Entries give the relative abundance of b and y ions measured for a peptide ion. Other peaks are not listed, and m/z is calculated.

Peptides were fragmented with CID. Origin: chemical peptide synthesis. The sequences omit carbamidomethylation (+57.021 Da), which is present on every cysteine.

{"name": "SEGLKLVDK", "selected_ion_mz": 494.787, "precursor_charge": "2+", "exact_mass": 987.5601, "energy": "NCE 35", "peaks": [[147.113, 5, "y1"], [217.082, 20, "b2"], [262.140, 15, "y2"], [274.103, 21, "b3"], [301.697, 2, "y5²⁺"], [361.208, 10, "y3"], [387.187, 100, "b4"], [421.735, 3, "b8²⁺"], [451.271, 13, "y8²⁺"], [474.292, 25, "y4"], [515.282, 3, "b5"], [602.387, 32, "y5"], [628.366, 10, "b6"], [715.471, 9, "y6"], [727.435, 23, "b7"], [772.493, 75, "y7"], [842.462, 43, "b8"]]}

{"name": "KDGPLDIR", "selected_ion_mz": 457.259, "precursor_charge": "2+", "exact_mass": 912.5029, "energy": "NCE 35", "peaks": [[175.119, 3, "y1"], [244.129, 2, "b2"], [288.203, 100, "y2"], [613.367, 2, "y5"], [626.314, 79, "b6"], [670.388, 11, "y6"], [785.415, 19, "y7"]]}

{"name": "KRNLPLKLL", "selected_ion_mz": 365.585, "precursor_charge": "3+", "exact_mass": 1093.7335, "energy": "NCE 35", "peaks": [[132.102, 17, "y1"], [200.127, 4, "b3²⁺"], [243.686, 6, "y4²⁺"], [245.186, 9, "y2"], [256.669, 18, "b4²⁺"], [285.203, 1, "b2"], [292.213, 100, "y5²⁺"], [305.195, 9, "b5²⁺"], [348.755, 21, "y6²⁺"], [373.281, 8, "y3"], [399.246, 4, "b3"], [425.785, 17, "b7²⁺"], [482.327, 21, "b8²⁺"], [483.827, 13, "y8²⁺"], [486.365, 26, "y4"], [512.330, 10, "b4"], [583.418, 81, "y5"], [722.467, 4, "b6"]]}

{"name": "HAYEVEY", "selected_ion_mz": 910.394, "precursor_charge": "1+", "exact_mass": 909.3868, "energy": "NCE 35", "peaks": [[372.167, 9, "b3"], [410.192, 4, "y3"], [501.209, 31, "b4"], [600.278, 77, "b5"], [702.298, 14, "y5"], [729.320, 100, "b6"], [773.335, 1, "y6"]]}

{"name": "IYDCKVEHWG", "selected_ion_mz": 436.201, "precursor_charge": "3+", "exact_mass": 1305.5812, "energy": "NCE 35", "peaks": [[262.119, 9, "y2"], [277.155, 13, "b2"], [314.148, 2, "y5²⁺"], [340.657, 2, "b5²⁺"], [378.195, 2, "y6²⁺"], [390.191, 5, "b6²⁺"], [392.182, 18, "b3"], [399.178, 14, "y3"], [458.211, 44, "y7²⁺"], [515.724, 96, "y8²⁺"], [523.242, 8, "b8²⁺"], [528.220, 4, "y4"], [552.212, 2, "b4"], [597.256, 100, "y9²⁺"], [616.282, 7, "b9²⁺"], [627.289, 4, "y5"]]}

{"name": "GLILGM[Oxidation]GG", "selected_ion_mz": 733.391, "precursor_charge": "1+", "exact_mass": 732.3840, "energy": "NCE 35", "peaks": [[280.096, 13, "y3"], [284.197, 12, "b3"], [337.118, 24, "y4"], [397.281, 13, "b4"], [450.202, 80, "y5"], [454.302, 8, "b5"], [563.286, 58, "y6"], [601.338, 100, "b6"], [658.359, 37, "b7"], [676.370, 2, "y7"]]}

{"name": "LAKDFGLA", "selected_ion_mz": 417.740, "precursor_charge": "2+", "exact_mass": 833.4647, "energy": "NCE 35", "peaks": [[185.128, 32, "b2"], [203.139, 5, "y2"], [260.160, 3, "y3"], [288.163, 4, "b5²⁺"], [313.223, 4, "b3"], [316.674, 4, "b6²⁺"], [361.198, 2, "y7²⁺"], [373.216, 100, "b7²⁺"], [407.229, 5, "y4"], [428.250, 5, "b4"], [522.256, 2, "y5"], [575.319, 9, "b5"], [632.340, 33, "b6"], [650.351, 100, "y6"], [721.388, 23, "y7"], [745.424, 55, "b7"]]}